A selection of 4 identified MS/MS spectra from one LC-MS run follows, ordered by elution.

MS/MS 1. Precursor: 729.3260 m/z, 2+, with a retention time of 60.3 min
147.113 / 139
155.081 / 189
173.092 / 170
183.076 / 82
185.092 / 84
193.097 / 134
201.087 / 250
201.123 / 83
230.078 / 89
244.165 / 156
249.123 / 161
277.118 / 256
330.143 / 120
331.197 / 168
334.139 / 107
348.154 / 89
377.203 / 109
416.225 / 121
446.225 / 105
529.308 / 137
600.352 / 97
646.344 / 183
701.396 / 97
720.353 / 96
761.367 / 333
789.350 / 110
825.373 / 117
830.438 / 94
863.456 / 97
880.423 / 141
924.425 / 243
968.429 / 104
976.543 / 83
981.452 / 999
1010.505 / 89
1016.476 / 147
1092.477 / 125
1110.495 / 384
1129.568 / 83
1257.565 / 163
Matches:
1) EAFEGYDSIDSPK	very strong
Precursor mass error: +1.1 ppm | Intensity explained: 67% | From protein: 26S proteasome non-ATPase regulatory subunit 11 (PSMD11, O00231) | Position in protein: 234-246
Fragment matches:
147.113 → y1
173.092 → a2
183.076 → b2-H2O
185.092 → internal SP
201.087 → b2
201.123 → internal SI
244.165 → y2
249.123 → internal FE-CO
277.118 → internal FE
330.143 → b3-H2O
331.197 → y3
334.139 → internal FEG
348.154 → b3
446.225 → y4
646.344 → y6
761.367 → y7
924.425 → y8
981.452 → y9
1092.477 → y10-H2O
1110.495 → y10
1257.565 → y11

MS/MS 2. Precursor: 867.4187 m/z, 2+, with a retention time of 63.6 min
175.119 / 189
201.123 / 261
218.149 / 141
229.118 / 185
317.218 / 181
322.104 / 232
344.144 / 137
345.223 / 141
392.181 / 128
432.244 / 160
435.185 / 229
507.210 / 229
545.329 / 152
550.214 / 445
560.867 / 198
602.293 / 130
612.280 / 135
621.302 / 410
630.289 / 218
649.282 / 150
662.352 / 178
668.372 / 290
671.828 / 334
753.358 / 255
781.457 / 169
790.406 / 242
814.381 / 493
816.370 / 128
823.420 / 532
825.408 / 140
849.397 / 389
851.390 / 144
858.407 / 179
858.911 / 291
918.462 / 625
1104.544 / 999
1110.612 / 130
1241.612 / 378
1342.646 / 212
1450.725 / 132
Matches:
1) DIYTHWQQTSELGR	very strong
Precursor mass error: +3.4 ppm | Intensity explained: 55% | From protein: Treacle protein (TCOF1, Q13428) | Position in protein: 48-61
Fragment matches:
175.119 → y1
201.123 → a2
229.118 → b2
345.223 → y3
392.181 → b3
602.293 → a5
612.280 → b5-H2O
621.302 → y10 2+
630.289 → b5
662.352 → y6
671.828 → y11 2+
753.358 → y12 2+
790.406 → y7
816.370 → b6
858.407 → precursor-H2O 2+
858.911 → precursor-NH3 2+
918.462 → y8
1104.544 → y9
1241.612 → y10
1342.646 → y11

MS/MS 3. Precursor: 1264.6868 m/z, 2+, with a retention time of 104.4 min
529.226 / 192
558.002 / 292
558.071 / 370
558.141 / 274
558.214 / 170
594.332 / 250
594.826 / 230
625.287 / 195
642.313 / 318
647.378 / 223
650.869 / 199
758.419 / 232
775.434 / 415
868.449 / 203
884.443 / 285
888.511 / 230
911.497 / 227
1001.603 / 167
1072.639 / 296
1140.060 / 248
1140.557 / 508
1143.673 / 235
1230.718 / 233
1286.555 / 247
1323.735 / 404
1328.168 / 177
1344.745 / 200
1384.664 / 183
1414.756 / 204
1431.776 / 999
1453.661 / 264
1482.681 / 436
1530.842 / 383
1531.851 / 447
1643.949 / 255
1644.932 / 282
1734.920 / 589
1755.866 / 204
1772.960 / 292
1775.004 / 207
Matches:
1) ILEGNDIELVSNSAALIQQATTVK via the M+1 peak	strong
Intensity explained: 53% | From protein: Large ribosomal subunit protein uL6 (RPL9, P32969) | Position in protein: 145-168
Fragment matches:
625.287 → b6-NH3
642.313 → b6
647.378 → y6
758.419 → y7-NH3
775.434 → y7
884.443 → b8
888.511 → y8
1001.603 → y9
1072.639 → y10
1143.673 → y11
1230.718 → y12
1344.745 → y13
1414.756 → y14-NH3
1431.776 → y14
1530.842 → y15
1531.851 → y15 13C
1643.949 → y16
1734.920 → b17-H2O
1772.960 → y17

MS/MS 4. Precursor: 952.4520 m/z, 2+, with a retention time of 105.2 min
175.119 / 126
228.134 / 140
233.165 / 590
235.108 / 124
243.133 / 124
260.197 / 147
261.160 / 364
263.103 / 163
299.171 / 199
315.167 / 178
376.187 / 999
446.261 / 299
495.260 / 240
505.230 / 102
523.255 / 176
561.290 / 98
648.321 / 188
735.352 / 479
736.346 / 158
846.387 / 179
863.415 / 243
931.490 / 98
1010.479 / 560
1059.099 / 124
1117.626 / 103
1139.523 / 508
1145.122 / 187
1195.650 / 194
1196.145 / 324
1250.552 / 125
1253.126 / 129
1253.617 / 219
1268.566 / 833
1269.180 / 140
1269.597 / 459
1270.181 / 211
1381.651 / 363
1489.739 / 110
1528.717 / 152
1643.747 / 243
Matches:
1) FLDFLEEFQSSDGEIK	very strong
Precursor mass error: +0.4 ppm | Intensity explained: 70% | From protein: DNA replication licensing factor MCM6 (MCM6, Q14566) | Position in protein: 30-45
Fragment matches:
233.165 → a2
235.108 → internal DF-CO
243.133 → internal LE
260.197 → y2
261.160 → b2
263.103 → internal DF
376.187 → b3
446.261 → y4
495.260 → a4
505.230 → internal DFLE
523.255 → b4
561.290 → y5
648.321 → y6
735.352 → y7
846.387 → y8-NH3
863.415 → y8
1010.479 → y9
1139.523 → y10
1250.552 → y11-H2O
1268.566 → y11
1381.651 → y12
1528.717 → y13
1643.747 → y14

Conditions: The origin of the sample is Homo sapiens. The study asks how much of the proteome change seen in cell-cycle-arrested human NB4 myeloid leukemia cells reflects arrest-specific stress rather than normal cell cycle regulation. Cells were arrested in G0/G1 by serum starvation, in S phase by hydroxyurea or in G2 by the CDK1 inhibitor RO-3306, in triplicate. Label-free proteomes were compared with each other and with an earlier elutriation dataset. The fragments were produced by HCD.